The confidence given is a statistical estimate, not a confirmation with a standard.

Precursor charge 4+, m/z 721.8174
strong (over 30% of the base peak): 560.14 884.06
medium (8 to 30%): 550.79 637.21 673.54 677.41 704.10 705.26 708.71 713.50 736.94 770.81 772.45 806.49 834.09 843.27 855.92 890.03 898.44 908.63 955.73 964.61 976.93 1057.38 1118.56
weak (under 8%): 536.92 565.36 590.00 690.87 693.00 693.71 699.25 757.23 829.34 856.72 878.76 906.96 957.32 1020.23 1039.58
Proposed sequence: [Carbamidomethyl]-KDEGEGVGGADGAGDHQEPSQETGEATAK (prob. 45%) or K[Carbamidomethyl]DEGEGVGGADGAGDHQEPSQETGEATAK (prob. 10%) or KD[Carbamidomethyl]EGEGVGGADGAGDHQEPSQETGEATAK (prob. 5%)
Matched peaks (top candidate): [(536.92, "b11++"), (560.14, "y11++"), (565.36, "b12++"), (677.41, "y7"), (705.26, "y22+++"), (736.94, "b22+++"), (772.45, "b7"), (806.49, "y8"), (829.34, "b8"), (834.09, "y16-H2O++"), (843.27, "y16++"), (878.76, "y17++"), (884.06, "b18++"), (890.03, "b27+++"), (906.96, "y18++"), (964.61, "y19++"), (1057.38, "y22++"), (1118.56, "y11")]

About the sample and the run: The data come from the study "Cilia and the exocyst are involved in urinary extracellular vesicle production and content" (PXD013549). Material from Canis lupus familiaris was analysed. Conditions of this sample: strain: MDCK; material: extracellular vesicles from conditioned medium; medium: MEM with 5% exosome-depleted FBS; extract: ultracentrifugation pellet, tryptic digest. The protein sample was treated with trypsin for digestion. Data were collected on LTQ Orbitrap Elite. Low-resolution MS/MS; allow 0.5 m/z on fragment masses.